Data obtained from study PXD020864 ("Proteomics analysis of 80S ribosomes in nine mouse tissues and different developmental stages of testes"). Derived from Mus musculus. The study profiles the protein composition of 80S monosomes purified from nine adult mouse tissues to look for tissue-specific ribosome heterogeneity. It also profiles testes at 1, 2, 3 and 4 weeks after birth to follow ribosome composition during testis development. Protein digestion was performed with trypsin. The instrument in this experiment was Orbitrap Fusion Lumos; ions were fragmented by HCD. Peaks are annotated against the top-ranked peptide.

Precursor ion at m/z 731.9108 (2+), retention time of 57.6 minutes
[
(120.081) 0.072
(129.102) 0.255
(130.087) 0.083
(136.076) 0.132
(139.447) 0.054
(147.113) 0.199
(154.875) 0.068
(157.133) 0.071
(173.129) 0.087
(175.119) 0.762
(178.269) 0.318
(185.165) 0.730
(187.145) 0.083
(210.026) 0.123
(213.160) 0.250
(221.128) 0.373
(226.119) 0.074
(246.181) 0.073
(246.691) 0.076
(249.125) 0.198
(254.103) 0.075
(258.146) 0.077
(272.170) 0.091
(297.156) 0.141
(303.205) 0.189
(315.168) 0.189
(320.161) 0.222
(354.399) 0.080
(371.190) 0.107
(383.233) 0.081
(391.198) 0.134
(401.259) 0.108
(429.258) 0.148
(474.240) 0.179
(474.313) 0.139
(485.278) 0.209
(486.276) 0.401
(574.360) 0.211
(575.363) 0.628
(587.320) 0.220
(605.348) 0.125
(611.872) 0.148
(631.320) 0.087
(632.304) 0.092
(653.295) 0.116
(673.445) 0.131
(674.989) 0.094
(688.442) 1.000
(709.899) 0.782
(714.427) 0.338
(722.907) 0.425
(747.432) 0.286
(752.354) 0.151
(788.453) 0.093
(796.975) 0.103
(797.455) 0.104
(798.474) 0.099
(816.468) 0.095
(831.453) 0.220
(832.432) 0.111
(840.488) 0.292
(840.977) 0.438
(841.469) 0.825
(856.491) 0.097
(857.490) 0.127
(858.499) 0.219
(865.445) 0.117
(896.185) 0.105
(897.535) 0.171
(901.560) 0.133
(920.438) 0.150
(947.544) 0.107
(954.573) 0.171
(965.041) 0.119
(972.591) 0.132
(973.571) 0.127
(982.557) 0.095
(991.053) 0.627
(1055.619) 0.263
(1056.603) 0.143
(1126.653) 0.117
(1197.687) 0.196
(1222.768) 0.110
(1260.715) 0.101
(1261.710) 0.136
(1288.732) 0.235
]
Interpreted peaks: y1 (175.12); y5 (605.35); b2 (249.13); b3 (320.16); b4 (391.20); b8 (858.50); y9-NH3 (1055.62); y10-NH3 (1126.65); y11-NH3 (1197.69); b5-H2O (474.24); b6-H2O (587.32); b8-H2O (840.49); b8-NH3 (841.47); a2 (221.13); precursor-H2O++ (722.91); int. ATIP (383.23); imm F (120.08)
Top candidate: TFAATIPRPFSVR (0.90)
Mods: none
Calculated mass: 1461.8092 Da
Mass error: -1.5 ppm
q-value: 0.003
Source protein: Phenylalanine-4-hydroxylase (Pah, P16331)